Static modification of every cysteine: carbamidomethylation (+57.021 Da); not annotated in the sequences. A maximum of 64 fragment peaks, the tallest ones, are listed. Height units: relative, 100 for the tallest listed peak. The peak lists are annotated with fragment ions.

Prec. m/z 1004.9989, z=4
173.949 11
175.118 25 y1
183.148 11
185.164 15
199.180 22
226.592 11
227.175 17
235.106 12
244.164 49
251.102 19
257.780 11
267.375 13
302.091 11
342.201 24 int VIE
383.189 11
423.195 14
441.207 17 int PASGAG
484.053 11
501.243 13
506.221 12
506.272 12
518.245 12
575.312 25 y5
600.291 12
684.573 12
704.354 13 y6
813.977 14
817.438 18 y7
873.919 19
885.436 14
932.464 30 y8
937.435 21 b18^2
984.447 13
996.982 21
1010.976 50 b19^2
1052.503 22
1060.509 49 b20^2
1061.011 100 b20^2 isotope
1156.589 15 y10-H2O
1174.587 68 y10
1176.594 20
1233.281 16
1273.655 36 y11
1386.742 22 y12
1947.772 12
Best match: FNDKPEQGSRPMSVTAAGFVPASGAGALVIEDLESALER
Certainty: 0.90
Mods: none; Formula: C174H278N48O59S; Calculated mass: 4015.9949 Da; Error: -7.1 ppm; Organism: Flavobacterium johnsoniae; Precursor neutral mass: 4015.966 Da

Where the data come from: This sample is of Flavobacterium johnsoniae UW101 origin. The study characterises the O-glycoproteome of the gliding Bacteroidota bacterium Flavobacterium johnsoniae, identifying glycosylation sites and the major glycan structure. Cells were fractionated into membrane (cell envelope), soluble and culture fluid fractions. Each fraction was separated by SDS-PAGE into 12 bands and analysed. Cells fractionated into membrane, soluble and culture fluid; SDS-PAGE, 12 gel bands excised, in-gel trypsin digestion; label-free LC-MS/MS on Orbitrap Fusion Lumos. Conditions of this sample: strain: UW101; material: soluble fraction; extract: SDS-PAGE gel bands, trypsin digest. Protein digestion was performed with trypsin. The experiment used Orbitrap Fusion Lumos as its mass spectrometer.